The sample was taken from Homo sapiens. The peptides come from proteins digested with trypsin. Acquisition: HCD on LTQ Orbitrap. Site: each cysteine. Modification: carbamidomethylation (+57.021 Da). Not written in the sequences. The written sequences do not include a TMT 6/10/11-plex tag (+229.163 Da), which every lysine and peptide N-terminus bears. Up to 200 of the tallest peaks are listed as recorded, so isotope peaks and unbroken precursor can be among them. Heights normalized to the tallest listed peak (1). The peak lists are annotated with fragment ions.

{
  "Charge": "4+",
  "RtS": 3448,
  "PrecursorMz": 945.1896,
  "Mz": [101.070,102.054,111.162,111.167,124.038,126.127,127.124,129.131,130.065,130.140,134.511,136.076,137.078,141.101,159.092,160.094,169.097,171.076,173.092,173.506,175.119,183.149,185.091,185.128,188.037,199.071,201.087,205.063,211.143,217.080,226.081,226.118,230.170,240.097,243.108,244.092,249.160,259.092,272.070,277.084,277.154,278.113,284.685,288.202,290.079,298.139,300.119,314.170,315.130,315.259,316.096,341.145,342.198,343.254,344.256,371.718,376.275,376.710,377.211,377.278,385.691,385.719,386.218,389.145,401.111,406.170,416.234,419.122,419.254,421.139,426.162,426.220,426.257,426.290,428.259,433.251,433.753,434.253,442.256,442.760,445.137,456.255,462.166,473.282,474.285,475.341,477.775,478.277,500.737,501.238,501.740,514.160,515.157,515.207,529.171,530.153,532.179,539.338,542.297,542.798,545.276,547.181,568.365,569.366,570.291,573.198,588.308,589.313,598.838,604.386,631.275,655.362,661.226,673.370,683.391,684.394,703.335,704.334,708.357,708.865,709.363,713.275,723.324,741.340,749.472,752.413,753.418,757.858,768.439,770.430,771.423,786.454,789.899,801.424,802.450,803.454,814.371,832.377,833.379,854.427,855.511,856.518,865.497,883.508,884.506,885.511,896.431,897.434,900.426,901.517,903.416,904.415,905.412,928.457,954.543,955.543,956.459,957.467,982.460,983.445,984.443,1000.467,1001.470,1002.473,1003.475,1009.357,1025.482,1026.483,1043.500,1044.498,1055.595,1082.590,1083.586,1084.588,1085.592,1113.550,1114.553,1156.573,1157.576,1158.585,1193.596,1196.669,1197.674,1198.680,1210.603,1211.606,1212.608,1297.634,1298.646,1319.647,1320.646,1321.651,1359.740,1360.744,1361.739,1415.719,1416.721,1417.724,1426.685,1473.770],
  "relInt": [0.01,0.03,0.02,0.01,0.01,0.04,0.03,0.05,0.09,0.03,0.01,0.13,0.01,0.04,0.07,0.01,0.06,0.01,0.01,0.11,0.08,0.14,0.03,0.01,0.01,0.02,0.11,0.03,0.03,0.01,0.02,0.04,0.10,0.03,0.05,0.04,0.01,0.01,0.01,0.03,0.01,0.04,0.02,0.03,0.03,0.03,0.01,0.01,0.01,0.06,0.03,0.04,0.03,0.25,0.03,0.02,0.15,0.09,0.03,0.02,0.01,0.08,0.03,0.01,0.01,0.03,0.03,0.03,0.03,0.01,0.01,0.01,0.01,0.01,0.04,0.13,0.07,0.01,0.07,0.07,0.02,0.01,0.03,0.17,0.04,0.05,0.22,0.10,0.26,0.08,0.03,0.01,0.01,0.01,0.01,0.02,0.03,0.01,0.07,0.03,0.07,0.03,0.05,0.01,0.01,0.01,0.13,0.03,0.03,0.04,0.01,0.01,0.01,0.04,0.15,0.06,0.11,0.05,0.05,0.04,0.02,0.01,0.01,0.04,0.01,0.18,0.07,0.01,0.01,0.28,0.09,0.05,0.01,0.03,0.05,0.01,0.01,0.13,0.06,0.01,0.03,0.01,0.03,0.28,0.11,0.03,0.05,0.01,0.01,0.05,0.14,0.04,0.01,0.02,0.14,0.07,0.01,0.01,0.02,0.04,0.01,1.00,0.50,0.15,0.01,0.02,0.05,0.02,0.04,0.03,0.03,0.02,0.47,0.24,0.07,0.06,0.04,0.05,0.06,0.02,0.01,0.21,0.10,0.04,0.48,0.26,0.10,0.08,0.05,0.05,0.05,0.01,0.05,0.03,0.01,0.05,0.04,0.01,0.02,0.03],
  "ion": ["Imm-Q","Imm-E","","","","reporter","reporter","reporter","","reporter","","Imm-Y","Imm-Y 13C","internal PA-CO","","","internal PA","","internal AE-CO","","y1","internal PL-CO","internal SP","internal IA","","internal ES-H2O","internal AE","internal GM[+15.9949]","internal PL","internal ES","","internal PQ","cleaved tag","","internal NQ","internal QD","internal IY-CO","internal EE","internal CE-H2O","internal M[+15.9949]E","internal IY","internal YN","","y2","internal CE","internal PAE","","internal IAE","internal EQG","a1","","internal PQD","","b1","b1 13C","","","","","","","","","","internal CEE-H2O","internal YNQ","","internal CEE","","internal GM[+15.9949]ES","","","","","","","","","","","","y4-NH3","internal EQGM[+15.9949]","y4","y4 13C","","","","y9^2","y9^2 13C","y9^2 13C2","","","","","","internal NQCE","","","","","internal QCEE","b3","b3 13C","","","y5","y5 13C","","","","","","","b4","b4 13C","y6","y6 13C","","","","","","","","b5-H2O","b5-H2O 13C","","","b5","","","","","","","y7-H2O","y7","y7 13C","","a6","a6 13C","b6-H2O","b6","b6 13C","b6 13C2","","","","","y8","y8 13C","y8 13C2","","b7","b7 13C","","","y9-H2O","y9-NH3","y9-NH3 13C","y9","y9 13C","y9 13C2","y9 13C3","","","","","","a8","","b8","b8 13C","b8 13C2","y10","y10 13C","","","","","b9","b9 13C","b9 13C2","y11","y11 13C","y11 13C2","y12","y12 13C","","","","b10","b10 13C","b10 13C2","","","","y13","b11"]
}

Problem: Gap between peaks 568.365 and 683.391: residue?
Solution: The gap amounts to 115.026; the matching residue is aspartate (D) at residue mass 115.027.

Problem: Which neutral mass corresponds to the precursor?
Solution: 3776.729 Da, where the mass equals 4 times (m/z − 1.00728).

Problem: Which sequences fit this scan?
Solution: IPQDSIAEIYNQCEEQGM[+15.9949]ESPLPAEDDNAIR - 0.99

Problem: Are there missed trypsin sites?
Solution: None present.

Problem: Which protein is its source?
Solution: Nuclear pore complex protein Nup107 (NUP107, P57740), residues 715 to 745.